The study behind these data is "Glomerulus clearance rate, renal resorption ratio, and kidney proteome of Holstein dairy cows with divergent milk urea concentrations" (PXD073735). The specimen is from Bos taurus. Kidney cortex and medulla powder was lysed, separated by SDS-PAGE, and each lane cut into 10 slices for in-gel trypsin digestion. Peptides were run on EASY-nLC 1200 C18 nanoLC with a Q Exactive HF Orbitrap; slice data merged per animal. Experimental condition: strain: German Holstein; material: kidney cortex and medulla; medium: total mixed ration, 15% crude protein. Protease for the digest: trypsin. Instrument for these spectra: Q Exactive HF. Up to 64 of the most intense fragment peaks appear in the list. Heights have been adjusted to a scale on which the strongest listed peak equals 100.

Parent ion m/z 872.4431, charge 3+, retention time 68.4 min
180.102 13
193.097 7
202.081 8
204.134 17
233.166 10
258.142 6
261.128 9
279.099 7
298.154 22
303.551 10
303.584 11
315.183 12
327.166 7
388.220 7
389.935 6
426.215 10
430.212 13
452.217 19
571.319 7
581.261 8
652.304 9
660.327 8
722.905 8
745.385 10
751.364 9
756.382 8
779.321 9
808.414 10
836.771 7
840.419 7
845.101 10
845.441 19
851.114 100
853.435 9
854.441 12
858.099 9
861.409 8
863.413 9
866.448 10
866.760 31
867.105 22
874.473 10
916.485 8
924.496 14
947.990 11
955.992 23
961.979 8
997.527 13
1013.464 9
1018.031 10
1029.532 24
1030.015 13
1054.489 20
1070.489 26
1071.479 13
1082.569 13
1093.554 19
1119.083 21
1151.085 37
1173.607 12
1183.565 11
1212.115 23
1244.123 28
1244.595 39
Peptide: KWDQFYSEVLGRPTTLLETM[+15.9949]GK
Assignment confidence: very strong
Could also be: nothing close
Modifications: oxidation on M20
Formula: C118H183N29O36S
Theoretical neutral mass: 2614.3101 Da
Precursor error: -1.0 ppm
Bond coverage: 11 of 21
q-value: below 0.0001
Protein: UDP-glucuronosyltransferase (LOC100138004, E1BBB3)
Residues: 233-254
Order not shown by the fragments: S7-V9, L10-T14, T15-L17, T19-M20, G21-K22
What each peak is:
204.134: y2
452.217: y4
581.261: y5
874.473: y16++
955.992: y17++
1029.532: y18++
1093.554: y19++
1151.085: y20++
1244.123: y21++
315.183: b2
430.212: b3
1183.565: b9
854.441: b14++
1018.031: b17++
1082.569: b18++
388.220: y4-CH4SO
1119.083: y20-CH4SO++
1212.115: y21-CH4SO++
298.154: b2-NH3
845.441: b14-H2O++
851.114: precursor-CH4SO+++
866.448: precursor-H2O+++
866.760: precursor-NH3+++